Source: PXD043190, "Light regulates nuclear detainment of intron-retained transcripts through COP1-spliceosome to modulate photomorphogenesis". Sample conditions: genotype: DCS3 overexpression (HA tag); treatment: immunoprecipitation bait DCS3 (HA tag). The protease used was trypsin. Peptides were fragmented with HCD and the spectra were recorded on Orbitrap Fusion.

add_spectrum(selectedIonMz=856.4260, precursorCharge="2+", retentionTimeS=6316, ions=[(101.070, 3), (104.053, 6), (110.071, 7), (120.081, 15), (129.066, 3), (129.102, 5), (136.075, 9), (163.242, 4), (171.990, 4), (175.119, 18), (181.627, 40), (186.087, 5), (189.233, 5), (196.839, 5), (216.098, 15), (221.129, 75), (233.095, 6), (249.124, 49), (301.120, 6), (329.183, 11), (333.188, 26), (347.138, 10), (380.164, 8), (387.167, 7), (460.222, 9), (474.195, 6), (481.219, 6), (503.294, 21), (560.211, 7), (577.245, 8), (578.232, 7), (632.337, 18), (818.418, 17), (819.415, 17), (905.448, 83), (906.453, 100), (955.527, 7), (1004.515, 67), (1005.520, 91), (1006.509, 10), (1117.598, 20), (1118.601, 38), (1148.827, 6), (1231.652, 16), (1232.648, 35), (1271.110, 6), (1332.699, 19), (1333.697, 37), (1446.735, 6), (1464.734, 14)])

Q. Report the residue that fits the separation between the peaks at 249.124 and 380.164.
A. The spacing of 131.040 matches methionine (M), whose residue mass is 131.040.

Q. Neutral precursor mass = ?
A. In daltons, 1710.837, from (m/z − 1.00728) × 2.

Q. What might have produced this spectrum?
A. TFMTNLVSWEAVSAR (99%)

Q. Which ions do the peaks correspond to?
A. [(104.05, "immonium M"), (120.08, "immonium F"), (175.12, "y1"), (216.10, "internal TN"), (221.13, "a2"), (233.10, "internal MT"), (249.12, "b2"), (329.18, "internal TNL"), (333.19, "y3"), (347.14, "internal MTN"), (380.16, "b3"), (387.17, "internal WEA"), (460.22, "internal MTNL"), (474.20, "internal SWEA"), (503.29, "y5"), (577.25, "b5-H2O"), (578.23, "b5-NH3"), (632.34, "y6"), (818.42, "y7"), (819.42, "y7 isotope"), (905.45, "y8"), (1004.52, "y9"), (1117.60, "y10"), (1231.65, "y11"), (1332.70, "y12")]

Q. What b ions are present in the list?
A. b2 and b3.